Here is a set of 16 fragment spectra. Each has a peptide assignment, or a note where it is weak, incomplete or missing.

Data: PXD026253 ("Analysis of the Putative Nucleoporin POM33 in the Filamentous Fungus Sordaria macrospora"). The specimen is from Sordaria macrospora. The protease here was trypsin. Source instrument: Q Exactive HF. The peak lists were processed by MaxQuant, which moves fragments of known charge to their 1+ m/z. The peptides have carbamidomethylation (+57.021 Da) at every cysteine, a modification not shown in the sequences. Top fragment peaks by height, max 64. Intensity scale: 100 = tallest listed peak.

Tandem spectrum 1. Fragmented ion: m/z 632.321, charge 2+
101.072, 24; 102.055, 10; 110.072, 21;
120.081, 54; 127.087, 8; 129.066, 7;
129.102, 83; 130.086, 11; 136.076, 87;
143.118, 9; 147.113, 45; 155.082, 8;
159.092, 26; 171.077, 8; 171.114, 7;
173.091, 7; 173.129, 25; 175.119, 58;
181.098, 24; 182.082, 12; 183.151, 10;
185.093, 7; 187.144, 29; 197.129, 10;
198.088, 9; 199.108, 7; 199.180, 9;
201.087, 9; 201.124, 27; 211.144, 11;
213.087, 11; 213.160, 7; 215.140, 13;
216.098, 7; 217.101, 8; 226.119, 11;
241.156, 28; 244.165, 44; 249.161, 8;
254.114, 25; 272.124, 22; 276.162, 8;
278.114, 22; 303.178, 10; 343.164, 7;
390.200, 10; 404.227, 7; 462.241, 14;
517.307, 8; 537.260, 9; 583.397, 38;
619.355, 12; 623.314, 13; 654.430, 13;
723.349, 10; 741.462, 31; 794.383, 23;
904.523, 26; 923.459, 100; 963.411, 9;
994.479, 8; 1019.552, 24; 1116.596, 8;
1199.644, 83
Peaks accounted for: Imm-Y = 136.076, y1 = 175.119, y5 = 583.397, y7 = 741.462, y8 = 904.523, b2-CH4SO = 181.098, y9 = 1019.552, p-H2O^2 = 623.314, y6 = 654.430, y10 = 1116.596, a2 = 217.101
Call: M[Oxidation]PDYSAPVVLR - confident, 99%
Molecular formula: C56H90N14O17S

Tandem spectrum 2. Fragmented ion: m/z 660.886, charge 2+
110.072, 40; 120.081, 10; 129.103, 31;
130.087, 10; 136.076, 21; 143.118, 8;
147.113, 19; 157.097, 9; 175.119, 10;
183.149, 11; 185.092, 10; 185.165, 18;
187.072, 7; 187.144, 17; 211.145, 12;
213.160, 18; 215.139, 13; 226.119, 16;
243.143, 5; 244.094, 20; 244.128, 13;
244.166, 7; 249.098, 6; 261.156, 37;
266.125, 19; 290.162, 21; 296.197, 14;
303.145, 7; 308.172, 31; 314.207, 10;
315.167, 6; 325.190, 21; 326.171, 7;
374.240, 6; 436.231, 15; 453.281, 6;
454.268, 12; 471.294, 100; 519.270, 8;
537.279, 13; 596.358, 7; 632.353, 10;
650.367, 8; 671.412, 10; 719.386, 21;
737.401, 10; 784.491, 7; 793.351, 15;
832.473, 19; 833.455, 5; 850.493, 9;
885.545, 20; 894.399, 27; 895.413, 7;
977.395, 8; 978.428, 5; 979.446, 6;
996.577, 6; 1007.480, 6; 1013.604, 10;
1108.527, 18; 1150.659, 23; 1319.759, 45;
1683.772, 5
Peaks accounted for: y4 = 471.294, Imm-H = 110.072, y2 = 261.156, y1-H2O = 129.103, b3 = 308.172, y10 = 1150.659, b7-H2O = 719.386, internal PLN = 325.190, b3-H2O = 290.162, y8 = 885.545, b8-H2O = 832.473, internal HQ = 266.125, y1 = 147.113, internal TI-CO = 187.144, b4 = 436.231, internal ISI-H2O = 296.197, internal TI = 215.139, b5 = 537.279, y2-NH3 = 244.128, y4-NH3 = 454.268, internal IP = 211.145, internal IP-CO = 183.149, y9 = 1013.604, b7 = 737.401, internal ISI = 314.207, b6-H2O = 632.353, y1-NH3 = 130.087, y6 = 671.412, b6 = 650.367, a2 = 143.118, b5-H2O = 519.270, y7 = 784.491, y3 = 374.240, y4-H2O = 453.281, y9-NH3 = 996.577, b8-NH3 = 833.455
Call: GIHQTISIPLNK - confident, 99%
Molecular formula: C59H101N17O17

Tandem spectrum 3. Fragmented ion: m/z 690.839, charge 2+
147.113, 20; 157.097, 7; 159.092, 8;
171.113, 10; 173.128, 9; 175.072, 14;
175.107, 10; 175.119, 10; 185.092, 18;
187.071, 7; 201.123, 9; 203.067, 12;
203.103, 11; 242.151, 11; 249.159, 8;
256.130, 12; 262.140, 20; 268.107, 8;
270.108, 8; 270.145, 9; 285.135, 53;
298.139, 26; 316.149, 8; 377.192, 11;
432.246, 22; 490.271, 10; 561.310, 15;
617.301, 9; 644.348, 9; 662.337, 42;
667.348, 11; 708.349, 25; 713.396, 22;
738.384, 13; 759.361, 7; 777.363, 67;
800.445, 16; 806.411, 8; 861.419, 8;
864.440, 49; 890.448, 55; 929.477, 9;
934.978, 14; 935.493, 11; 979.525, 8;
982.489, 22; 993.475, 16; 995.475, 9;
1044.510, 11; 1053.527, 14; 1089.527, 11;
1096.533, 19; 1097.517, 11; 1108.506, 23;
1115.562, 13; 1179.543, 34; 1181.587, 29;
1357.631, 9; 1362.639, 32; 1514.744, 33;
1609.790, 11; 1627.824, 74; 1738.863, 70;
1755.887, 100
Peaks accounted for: b2 = 285.135, y1 = 147.113, y9 = 1096.533, y10^2 = 617.301, y8 = 995.475, Imm-W = 159.092
Call: FHTFGLEWSEK - probable, 90%
Molecular formula: C66H89N15O18

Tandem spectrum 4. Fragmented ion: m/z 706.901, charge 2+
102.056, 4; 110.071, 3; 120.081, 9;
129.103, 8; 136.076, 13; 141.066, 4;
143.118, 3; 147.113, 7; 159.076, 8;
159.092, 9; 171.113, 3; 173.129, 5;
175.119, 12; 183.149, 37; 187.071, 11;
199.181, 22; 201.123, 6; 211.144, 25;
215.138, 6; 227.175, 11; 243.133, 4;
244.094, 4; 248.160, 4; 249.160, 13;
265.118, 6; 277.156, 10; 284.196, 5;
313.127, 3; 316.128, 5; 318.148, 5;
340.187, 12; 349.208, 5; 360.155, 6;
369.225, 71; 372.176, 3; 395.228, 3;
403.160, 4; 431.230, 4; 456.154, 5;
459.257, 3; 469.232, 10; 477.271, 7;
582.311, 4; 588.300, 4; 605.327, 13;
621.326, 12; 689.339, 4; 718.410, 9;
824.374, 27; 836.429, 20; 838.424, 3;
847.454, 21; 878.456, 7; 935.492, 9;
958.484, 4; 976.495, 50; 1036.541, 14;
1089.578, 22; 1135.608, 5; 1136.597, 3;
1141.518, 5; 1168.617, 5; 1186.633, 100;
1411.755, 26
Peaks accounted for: y10 = 1186.633, y8 = 976.495, y9 = 1089.578, a2 = 199.181, y7 = 847.454, y5 = 605.327, internal PLE = 340.187, b2 = 227.175, internal PLEE = 469.232, y6 = 718.410, y1-H2O = 129.103, y1 = 147.113, y4 = 477.271, y10-H2O = 1168.617, y3 = 349.208, y2 = 248.160, internal PLEEI = 582.311, y5-NH3 = 588.300, Imm-E = 102.056, y8-H2O = 958.484, y4-H2O = 459.257, internal LEE = 372.176
Call: LLPLEEIQQTTK - confident, 99%
Molecular formula: C63H109N15O21

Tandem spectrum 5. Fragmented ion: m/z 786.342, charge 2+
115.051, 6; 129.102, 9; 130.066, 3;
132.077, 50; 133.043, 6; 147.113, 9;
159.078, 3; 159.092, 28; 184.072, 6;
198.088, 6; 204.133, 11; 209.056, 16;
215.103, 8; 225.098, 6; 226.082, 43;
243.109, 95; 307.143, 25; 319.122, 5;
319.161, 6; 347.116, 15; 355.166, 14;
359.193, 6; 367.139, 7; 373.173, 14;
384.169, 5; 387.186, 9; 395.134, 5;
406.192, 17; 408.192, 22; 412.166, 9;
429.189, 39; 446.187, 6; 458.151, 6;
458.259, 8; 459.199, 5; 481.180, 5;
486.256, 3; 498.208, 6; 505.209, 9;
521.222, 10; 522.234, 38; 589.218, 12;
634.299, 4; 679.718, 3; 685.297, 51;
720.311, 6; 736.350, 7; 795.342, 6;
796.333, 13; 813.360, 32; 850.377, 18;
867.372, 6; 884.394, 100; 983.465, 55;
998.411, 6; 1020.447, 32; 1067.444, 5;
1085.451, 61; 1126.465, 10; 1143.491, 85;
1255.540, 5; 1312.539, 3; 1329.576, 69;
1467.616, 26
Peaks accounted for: y7 = 884.394, b2 = 243.109, y9 = 1143.491, y10 = 1329.576, y8 = 983.465, y5 = 685.297, b2-NH3 = 226.082, b3 = 429.189, y4 = 522.234, y6 = 813.360, Imm-W = 159.092, y2 = 307.143, y3 = 408.192, internal WC = 347.116, y6-NH3 = 796.333, b4 = 589.218, y9-NH3 = 1126.465, b3-NH3 = 412.166, y1 = 147.113, y4-NH3 = 505.209, y1-H2O = 129.102, y6-H2O = 795.342, y11-H2O^2 = 720.311, internal WCV = 446.187, Imm-C(cam) = 133.043, y7-NH3 = 867.372, b2-H2O = 225.098, internal WC-CO = 319.122, internal CVAQ = 459.199, y10-NH3 = 1312.539
Call: NQWCVAQYNTCK - confident, 99%
Molecular formula: C66H98N20O21S2

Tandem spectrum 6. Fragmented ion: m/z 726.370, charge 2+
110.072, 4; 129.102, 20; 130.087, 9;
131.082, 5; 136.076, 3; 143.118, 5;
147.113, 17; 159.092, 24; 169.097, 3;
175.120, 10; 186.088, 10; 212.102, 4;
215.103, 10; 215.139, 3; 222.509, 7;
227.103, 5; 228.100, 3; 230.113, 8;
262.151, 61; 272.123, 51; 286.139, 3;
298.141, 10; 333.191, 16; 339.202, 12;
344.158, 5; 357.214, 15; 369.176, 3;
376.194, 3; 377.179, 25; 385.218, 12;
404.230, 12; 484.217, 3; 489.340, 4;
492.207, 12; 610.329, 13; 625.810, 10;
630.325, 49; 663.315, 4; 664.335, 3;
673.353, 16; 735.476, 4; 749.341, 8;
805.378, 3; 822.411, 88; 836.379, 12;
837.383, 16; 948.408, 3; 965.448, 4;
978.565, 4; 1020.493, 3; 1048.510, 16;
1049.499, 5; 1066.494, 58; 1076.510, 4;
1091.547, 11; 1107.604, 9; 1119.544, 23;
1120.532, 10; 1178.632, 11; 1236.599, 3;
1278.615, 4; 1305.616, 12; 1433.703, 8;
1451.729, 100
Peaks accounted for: p = 1451.729, b7 = 822.411, y5 = 630.325, Imm-W = 159.092, b10 = 1119.544, y1-H2O = 129.102, y1 = 147.113, y2 = 333.191, b9 = 1048.510, b5 = 610.329, b11 = 1305.616, b3 = 385.218, y3 = 404.230, a10 = 1091.547, internal PEA = 298.141, y1-NH3 = 130.087, y9-H2O = 1049.499, y11-NH3 = 1278.615, b7-NH3 = 805.378, internal PEAW = 484.217
Call: RVEPQPDPEAWK - confident, 99%
Molecular formula: C65H98N18O20

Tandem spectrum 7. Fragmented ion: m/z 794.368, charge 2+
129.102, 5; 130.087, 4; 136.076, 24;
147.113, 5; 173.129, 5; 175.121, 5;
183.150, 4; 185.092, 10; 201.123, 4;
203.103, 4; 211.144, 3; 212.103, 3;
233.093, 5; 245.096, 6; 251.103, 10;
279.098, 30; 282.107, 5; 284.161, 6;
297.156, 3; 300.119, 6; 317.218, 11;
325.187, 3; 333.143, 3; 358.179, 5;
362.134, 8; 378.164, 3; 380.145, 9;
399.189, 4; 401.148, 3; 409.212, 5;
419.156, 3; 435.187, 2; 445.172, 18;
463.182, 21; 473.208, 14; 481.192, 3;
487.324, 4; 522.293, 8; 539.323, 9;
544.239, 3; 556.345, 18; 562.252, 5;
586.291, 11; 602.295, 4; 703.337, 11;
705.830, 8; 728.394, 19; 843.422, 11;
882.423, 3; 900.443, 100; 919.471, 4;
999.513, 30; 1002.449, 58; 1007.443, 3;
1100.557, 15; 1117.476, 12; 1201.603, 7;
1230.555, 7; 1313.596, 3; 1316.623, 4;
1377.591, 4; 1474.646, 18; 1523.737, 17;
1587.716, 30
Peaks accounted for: y10 = 1002.449, y14 = 1474.646, internal PM[Oxidation]LD = 473.208, y11 = 1117.476, y7 = 703.337, b5 = 586.291, b5-CH4SO = 522.293, y12 = 1230.555, internal DPS = 300.119, y1 = 175.121, internal DPS-H2O = 282.107, b3 = 358.179, y6 = 602.295, a2 = 183.150, y13 = 1377.591, b2 = 211.144, y13-CH4SO = 1313.596
Call: LPM[Oxidation]LDPSDTPSGADR - confident, 99%
Molecular formula: C65H106N18O26S

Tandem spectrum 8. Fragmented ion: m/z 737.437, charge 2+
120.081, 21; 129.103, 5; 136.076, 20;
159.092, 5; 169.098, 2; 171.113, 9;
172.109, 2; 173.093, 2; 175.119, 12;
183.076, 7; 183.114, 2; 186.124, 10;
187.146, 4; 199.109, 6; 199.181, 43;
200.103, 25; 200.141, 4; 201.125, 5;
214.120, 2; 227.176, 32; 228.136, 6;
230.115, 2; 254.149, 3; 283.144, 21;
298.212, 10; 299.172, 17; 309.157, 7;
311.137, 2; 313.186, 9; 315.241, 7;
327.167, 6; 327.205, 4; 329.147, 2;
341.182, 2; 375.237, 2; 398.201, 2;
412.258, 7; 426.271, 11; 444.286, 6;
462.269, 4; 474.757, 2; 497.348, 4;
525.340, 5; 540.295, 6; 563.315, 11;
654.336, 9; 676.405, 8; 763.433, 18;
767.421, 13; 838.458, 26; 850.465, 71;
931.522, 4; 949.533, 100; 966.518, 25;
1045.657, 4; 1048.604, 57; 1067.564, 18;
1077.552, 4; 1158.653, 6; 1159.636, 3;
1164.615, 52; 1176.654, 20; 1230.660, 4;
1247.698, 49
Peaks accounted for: y9 = 949.533, y8 = 850.465, y10 = 1048.604, y12 = 1247.698, a2 = 199.181, b2 = 227.176, internal AQ = 200.103, y11 = 1176.654, y7 = 763.433, internal AQV = 299.172, y1 = 175.119, b4 = 426.271, y5 = 563.315, b3 = 298.212, internal IAQ = 313.186, y6 = 676.405, internal IAQV = 412.258, y11-H2O = 1158.653, internal QV = 228.136, b5 = 525.340, internal SI = 201.125, internal QVV = 327.205, y12-NH3 = 1230.660, y4 = 462.269, internal QV-CO = 200.141, a5 = 497.348, y9-H2O = 931.522, y11-NH3 = 1159.636, internal AQ-CO = 172.109, y3 = 375.237, internal SI-H2O = 183.114
Call: LIAQVVSSITSSLR - confident, 99%
Molecular formula: C64H116N18O21

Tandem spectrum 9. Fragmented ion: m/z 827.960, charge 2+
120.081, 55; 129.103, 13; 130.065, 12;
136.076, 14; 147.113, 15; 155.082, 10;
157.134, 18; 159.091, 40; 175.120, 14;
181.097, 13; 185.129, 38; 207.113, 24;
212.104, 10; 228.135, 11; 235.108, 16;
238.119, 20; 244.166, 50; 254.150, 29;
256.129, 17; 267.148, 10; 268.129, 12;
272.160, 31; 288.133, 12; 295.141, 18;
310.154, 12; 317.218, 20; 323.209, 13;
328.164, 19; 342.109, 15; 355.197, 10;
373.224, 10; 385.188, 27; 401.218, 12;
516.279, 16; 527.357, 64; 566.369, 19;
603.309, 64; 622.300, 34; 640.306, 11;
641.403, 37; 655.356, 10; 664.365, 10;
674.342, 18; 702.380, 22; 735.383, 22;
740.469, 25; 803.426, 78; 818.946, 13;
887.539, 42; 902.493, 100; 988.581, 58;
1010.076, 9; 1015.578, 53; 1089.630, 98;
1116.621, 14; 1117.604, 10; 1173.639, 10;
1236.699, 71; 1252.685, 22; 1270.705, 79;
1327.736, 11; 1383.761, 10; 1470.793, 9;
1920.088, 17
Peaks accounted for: y10 = 1089.630, y11 = 1236.699, y5 = 527.357, y9 = 988.581, Imm-F = 120.081, a3 = 244.166, y8 = 887.539, b2 = 185.129, y6 = 641.403, b3 = 272.160, b3-H2O = 254.150, y7 = 740.469, internal SF-CO = 207.113, y3 = 317.218, a2 = 157.134, internal SF = 235.108, y1 = 147.113, y1-H2O = 129.103, b4-H2O = 401.218, y12 = 1383.761, internal NP = 212.104, y13 = 1470.793
Call: LASFFTTFVNPIGLK - confident, 99%
Molecular formula: C81H123N17O20

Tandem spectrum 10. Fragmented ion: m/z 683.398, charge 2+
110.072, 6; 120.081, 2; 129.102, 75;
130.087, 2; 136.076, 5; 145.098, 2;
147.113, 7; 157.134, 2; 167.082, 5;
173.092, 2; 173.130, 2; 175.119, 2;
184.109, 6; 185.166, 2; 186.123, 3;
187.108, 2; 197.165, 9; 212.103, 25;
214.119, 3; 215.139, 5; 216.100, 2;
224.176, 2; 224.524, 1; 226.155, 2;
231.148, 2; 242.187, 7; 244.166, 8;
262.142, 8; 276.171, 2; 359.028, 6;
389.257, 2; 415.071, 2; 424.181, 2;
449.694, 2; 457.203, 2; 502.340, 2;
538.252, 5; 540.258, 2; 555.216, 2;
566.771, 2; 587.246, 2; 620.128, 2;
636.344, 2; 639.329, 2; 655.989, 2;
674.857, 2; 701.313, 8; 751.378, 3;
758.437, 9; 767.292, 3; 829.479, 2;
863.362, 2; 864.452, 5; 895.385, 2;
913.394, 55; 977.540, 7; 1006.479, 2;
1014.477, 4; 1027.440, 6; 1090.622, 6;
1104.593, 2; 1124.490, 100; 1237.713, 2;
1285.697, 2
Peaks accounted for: y1-H2O = 129.102, y2 = 244.166, y1 = 147.113, y9 = 977.540, y10 = 1090.622, Imm-H = 110.072, y8 = 864.452, y7 = 751.378, b3 = 389.257, y6 = 636.344, y2-H2O = 226.155, b2 = 276.171, y11 = 1237.713, b4 = 502.340, y1-NH3 = 130.087, Imm-F = 120.081
Call: KFLLIDTPGHPK - probable, 90%
Molecular formula: C65H104N16O16

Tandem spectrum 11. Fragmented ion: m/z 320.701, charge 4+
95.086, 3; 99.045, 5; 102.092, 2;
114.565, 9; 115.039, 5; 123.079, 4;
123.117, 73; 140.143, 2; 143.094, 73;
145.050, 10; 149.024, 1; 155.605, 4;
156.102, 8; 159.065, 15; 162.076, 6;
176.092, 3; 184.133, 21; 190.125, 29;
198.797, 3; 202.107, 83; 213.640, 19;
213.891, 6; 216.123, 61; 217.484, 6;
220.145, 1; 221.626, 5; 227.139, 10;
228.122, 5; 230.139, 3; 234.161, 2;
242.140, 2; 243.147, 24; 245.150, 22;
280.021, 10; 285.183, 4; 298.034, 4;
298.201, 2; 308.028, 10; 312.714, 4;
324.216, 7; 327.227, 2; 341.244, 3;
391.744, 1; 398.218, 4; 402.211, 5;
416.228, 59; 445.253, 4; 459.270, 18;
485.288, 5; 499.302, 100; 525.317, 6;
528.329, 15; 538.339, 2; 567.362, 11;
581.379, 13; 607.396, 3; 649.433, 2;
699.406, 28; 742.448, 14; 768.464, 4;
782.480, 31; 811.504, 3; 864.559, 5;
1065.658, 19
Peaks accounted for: y4 = 416.228, y7 = 699.406, b9 = 864.559, y4-H2O = 398.218
Call: PALLSVLGLGSPR - possible, 60%

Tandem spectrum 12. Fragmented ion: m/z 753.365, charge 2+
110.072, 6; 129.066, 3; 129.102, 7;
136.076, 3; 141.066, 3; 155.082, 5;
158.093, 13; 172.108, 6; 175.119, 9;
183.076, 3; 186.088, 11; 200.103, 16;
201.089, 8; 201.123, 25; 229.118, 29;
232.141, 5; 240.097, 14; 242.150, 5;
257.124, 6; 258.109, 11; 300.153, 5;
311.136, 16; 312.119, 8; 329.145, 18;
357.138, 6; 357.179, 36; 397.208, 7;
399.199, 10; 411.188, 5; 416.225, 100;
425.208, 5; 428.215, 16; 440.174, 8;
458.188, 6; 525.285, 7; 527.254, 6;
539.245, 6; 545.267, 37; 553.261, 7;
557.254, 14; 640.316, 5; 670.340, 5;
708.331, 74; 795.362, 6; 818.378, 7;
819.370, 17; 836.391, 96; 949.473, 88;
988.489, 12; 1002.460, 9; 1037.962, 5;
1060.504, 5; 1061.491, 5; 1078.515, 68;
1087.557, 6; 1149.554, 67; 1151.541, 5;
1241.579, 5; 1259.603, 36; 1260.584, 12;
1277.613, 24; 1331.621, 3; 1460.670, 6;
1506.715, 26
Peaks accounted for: y4 = 416.225, y7 = 836.391, y8 = 949.473, y6 = 708.331, y9 = 1078.515, y10 = 1149.554, y5 = 545.267, y11-H2O = 1259.603, b3 = 357.179, b2 = 229.118, a2 = 201.123, y11 = 1277.613, internal EQA = 329.145, y7-NH3 = 819.370, internal QA = 200.103, internal EQA-H2O = 311.136, b4 = 428.215, b5 = 557.254, internal EQ-H2O = 240.097, y1-NH3 = 158.093, y11-NH3 = 1260.584, internal EQ = 258.109, y4-NH3 = 399.199, y1 = 175.119, internal AE = 201.089, y7-H2O = 818.378, internal QA-CO = 172.108, internal EQAE = 458.188, y5-H2O = 527.254, b5-H2O = 539.245, internal IQ = 242.150, y2 = 232.141, y9-H2O = 1060.504, y9-NH3 = 1061.491, b4-NH3 = 411.188, b6 = 670.340, b12 = 1331.621, Imm-Y = 136.076, internal AE-H2O = 183.076
Call: VEQAEIQYEPSGR - confident, 99%
Molecular formula: C64H100N18O24

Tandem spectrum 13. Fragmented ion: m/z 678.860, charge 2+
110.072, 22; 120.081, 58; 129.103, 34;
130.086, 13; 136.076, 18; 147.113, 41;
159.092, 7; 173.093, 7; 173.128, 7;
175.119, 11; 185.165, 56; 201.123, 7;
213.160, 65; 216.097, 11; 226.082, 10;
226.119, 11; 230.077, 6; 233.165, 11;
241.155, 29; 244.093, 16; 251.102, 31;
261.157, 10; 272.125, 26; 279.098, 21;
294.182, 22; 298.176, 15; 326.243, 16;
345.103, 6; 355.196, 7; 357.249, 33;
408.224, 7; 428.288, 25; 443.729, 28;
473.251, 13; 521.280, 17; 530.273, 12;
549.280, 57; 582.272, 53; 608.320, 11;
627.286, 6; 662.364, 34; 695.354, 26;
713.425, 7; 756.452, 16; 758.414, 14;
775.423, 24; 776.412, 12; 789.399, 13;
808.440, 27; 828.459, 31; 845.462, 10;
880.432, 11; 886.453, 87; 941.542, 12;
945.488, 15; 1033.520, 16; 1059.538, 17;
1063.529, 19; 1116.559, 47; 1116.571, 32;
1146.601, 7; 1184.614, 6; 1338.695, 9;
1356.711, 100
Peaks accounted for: p = 1356.711, y1 = 147.113, y1-H2O = 129.103, y3 = 357.249, y7 = 828.459, y4 = 428.288, y1-NH3 = 130.086, y8 = 941.542, Imm-W = 159.092, b2 = 173.093, y6 = 713.425, y10 = 1184.614
Call: ATNEIDWVAPLK - probable, 90%
Molecular formula: C62H97N15O19

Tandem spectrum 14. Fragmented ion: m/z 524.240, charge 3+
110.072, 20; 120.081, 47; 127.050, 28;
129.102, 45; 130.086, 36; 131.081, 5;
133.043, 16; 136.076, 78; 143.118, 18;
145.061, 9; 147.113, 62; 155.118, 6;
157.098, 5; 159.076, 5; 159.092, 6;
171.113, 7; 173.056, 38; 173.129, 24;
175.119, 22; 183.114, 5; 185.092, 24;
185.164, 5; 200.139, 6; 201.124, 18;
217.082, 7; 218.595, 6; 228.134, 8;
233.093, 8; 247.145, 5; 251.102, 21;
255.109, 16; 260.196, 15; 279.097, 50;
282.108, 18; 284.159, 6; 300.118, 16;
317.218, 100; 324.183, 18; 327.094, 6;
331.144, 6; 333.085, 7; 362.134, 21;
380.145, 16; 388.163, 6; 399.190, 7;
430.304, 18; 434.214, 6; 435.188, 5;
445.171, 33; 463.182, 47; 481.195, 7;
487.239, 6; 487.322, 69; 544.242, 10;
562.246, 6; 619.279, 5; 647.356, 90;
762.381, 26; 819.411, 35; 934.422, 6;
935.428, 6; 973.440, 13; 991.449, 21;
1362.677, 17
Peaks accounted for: y3 = 317.218, y6 = 647.356, Imm-Y = 136.076, y5 = 487.322, y1 = 147.113, b2 = 279.097, b4-H2O = 463.182, y1-H2O = 129.102, internal GD = 173.056, y1-NH3 = 130.086, y8 = 819.411, y7 = 762.381, internal TV-CO = 173.129, a2 = 251.102, b3-H2O = 362.134, y10 = 991.449, y4 = 430.304, internal GI-CO = 143.118, y6^2 = 324.183, internal TV = 201.124, b3 = 380.145, Imm-C(cam) = 133.043, y2 = 260.196, y10-H2O = 973.440, internal GD-CO = 145.061, internal GIG = 228.134, b4 = 481.195, internal GDC = 333.085, internal DT = 217.082, internal GI = 171.113, b5-H2O = 562.246, y9 iso1 = 935.428, y9 = 934.422, internal CGI = 331.144, internal CGIG = 388.163, internal TV-H2O = 183.114, internal VG = 157.098, b6-H2O = 619.279
Call: YDTTVGDGDCGIGLK - confident, 99%
Molecular formula: C65H103N17O26S

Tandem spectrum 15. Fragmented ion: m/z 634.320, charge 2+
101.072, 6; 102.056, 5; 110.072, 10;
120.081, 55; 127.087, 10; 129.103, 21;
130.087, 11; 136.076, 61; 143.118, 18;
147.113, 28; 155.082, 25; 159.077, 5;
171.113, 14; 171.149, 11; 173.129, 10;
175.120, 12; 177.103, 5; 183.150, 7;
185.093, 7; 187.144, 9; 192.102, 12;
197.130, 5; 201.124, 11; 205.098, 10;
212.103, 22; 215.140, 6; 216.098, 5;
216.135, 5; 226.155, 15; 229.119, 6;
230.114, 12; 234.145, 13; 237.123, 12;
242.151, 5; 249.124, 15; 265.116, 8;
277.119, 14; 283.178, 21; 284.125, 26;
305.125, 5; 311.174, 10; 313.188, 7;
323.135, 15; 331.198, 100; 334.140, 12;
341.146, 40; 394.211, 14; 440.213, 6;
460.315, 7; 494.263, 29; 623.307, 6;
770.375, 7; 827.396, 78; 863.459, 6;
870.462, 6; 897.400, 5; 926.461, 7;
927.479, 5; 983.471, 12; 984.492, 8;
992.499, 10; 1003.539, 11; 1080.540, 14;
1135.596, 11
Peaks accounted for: Imm-Y = 136.076, y1 = 147.113, y1-H2O = 129.103, a2 = 237.123, y1-NH3 = 130.087, y9 = 1003.539, b2 = 265.116, y4 = 460.315, Imm-E = 102.056
Call: YTDEALDSLIK - probable, 90%
Molecular formula: C56H90N12O21

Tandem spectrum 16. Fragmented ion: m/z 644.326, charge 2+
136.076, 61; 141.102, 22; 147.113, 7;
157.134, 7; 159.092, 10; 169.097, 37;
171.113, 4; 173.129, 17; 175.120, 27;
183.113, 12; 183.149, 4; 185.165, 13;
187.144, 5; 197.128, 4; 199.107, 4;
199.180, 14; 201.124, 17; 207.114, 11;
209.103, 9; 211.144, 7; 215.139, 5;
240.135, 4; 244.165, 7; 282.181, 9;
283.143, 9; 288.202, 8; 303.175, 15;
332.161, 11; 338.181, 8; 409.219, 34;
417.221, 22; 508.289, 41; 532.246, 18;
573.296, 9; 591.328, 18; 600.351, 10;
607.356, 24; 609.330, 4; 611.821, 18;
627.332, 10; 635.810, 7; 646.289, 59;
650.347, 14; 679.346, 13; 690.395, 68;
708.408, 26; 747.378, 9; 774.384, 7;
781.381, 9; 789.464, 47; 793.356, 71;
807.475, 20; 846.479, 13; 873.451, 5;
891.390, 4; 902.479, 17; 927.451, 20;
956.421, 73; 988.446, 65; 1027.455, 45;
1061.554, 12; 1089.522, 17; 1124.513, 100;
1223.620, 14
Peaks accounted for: y1 = 175.120, y3 = 417.221, y5-H2O = 627.332, p-NH3^2 = 635.810, y6 = 774.384, b2 = 215.139, a2 = 187.144, b2-H2O = 197.128
Call: ITDALEDLQNR - probable, 85%
Molecular formula: C53H90N16O21